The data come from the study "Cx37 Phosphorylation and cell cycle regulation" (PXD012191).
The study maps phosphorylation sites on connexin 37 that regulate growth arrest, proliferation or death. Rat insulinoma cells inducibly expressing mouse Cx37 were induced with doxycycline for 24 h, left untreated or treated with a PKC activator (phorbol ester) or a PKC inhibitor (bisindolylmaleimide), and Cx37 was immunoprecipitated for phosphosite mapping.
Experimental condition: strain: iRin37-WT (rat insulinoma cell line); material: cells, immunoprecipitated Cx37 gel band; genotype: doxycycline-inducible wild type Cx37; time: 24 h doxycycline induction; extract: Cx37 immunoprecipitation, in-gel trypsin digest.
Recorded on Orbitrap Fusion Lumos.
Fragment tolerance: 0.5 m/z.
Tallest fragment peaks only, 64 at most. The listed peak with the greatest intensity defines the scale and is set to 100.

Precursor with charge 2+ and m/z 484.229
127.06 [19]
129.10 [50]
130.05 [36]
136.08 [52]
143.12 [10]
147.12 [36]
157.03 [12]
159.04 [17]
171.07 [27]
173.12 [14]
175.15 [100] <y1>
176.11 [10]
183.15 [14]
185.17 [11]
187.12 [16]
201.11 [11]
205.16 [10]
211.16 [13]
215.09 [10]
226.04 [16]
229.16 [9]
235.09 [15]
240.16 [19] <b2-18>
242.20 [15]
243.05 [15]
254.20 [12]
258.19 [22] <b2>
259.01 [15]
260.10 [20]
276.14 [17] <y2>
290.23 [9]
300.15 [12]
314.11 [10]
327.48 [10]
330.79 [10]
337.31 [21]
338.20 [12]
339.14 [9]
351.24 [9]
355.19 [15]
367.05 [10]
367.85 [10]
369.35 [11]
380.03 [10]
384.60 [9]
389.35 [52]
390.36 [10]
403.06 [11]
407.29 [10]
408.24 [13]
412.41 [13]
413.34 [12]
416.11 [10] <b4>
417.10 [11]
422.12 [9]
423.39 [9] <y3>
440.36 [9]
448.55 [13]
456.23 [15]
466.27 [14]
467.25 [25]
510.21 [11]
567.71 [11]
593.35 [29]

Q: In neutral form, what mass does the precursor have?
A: (m/z − 1.00728) × 2 = 966.443 Da.

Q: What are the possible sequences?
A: EKGTEM(ox)TR (high)

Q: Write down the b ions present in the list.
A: b2 and b4.